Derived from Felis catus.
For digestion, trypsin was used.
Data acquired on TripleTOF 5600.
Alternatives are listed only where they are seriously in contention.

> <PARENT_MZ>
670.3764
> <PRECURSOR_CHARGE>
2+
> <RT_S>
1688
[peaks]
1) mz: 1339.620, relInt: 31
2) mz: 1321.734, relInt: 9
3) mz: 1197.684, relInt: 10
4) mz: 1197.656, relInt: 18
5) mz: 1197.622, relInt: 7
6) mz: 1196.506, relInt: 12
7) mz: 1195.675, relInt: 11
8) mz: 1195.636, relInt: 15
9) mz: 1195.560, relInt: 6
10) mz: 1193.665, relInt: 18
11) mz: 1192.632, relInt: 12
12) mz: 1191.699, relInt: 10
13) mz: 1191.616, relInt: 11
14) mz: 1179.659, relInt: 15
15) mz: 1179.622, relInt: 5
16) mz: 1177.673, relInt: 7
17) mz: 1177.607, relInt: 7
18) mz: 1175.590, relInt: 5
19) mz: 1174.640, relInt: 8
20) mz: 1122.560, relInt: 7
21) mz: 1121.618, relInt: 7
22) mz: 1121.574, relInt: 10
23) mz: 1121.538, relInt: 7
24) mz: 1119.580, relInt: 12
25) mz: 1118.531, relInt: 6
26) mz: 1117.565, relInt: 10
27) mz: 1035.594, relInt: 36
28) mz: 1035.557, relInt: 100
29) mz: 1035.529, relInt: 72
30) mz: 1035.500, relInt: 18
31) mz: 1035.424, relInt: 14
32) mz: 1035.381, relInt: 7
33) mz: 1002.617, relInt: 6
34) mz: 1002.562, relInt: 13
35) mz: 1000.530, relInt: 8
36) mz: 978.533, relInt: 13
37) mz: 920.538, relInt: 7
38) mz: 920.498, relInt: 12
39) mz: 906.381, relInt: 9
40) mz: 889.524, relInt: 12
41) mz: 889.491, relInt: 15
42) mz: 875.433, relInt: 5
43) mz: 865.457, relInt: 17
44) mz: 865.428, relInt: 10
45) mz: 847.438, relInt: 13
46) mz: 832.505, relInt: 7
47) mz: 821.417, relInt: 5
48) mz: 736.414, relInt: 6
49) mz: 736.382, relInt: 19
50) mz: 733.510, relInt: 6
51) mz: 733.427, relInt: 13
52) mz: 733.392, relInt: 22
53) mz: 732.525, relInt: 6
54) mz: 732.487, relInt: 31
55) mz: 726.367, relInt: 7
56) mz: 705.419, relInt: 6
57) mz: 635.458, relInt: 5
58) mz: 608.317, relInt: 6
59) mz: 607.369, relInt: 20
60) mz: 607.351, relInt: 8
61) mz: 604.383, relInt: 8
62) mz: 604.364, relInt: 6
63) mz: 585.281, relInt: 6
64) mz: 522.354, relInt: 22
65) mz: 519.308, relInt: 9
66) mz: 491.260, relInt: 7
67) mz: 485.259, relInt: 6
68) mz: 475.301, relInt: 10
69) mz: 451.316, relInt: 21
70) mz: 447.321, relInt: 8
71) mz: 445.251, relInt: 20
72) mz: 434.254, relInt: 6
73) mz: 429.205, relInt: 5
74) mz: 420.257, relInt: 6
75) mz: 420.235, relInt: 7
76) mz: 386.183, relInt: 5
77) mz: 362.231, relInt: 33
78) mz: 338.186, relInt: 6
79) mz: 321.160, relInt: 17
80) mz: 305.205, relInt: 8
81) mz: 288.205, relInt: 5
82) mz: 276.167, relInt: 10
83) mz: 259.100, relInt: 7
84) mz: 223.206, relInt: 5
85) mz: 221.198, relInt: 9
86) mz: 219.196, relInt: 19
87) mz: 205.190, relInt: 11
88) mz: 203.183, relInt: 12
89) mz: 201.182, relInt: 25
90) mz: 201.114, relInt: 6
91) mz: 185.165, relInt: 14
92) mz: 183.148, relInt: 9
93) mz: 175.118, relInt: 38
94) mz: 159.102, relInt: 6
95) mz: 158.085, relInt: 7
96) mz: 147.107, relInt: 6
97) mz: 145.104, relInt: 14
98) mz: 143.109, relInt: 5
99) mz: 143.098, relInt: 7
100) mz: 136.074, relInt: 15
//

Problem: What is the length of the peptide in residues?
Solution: The peptide has 9 residues.

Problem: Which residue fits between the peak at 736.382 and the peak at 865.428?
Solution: The interval measures 129.046 and matches glutamate (E), residue mass 129.043.

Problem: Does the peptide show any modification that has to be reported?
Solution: Yes; an iTRAQ 8-plex tag on the N-terminus.

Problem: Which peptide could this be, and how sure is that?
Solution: [iTRAQ8plex]-GIEEVGIYR
Confidence: 99%
Alternative assignments: none

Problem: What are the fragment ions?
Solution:
| m/z | ion |
|---|---|
| 136.074 | imm. Y |
| 175.118 | y_1 |
| 321.160 | y_2-NH3 |
| 338.186 | y_2 |
| 362.231 | b_1 |
| 447.321 | a_2 |
| 491.260 | y_4-NH3 |
| 604.364 | b_3 |
| 607.351 | y_5 |
| 733.392 | b_4 |
| 736.382 | y_6 |
| 847.438 | y_7-H2O |
| 865.428 | y_7 |
| 889.491 | b_6 |
| 978.533 | y_8 |
| 1002.562 | b_7 |

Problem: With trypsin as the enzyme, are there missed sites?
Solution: Missed cleavages: none.

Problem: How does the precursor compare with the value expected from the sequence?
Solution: Calculation gives m/z 670.3798, hence an error of -5.1 ppm.

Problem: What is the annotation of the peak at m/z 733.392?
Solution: The signal at m/z 733.392 is annotated b_4: the first 4 residues (GIEE), charge 1+.

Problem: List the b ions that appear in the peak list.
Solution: b1, b3, b4, b6 and b7.